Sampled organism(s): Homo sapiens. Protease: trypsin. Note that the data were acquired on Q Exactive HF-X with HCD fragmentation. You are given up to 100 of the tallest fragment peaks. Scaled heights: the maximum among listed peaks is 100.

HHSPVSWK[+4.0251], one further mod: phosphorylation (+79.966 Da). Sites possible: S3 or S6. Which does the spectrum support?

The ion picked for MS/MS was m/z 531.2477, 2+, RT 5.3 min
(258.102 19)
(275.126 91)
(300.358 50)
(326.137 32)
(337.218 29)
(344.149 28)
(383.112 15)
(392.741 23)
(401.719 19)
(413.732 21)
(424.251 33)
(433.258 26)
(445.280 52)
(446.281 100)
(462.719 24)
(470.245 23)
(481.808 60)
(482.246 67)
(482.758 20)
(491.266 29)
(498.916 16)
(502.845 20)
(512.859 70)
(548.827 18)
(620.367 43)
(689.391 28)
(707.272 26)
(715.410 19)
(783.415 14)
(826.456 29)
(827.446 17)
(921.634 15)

The observation of y3 at 424.251 and y5 at 620.367 is consistent with S3 and inconsistent with S6. The modification is placed on S3, which gives HHS[+79.9663]PVSWK[+4.0251].

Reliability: 99%
Annotation: {"275.126": "b2", "337.218": "y2", "344.149": "b3-H3PO4", "413.732": "y7-H3PO4²⁺", "424.251": "y3", "462.719": "y7²⁺", "620.367": "y5", "689.391": "y6-H3PO4", "707.272": "b6-H2O", "826.456": "y7-H3PO4"}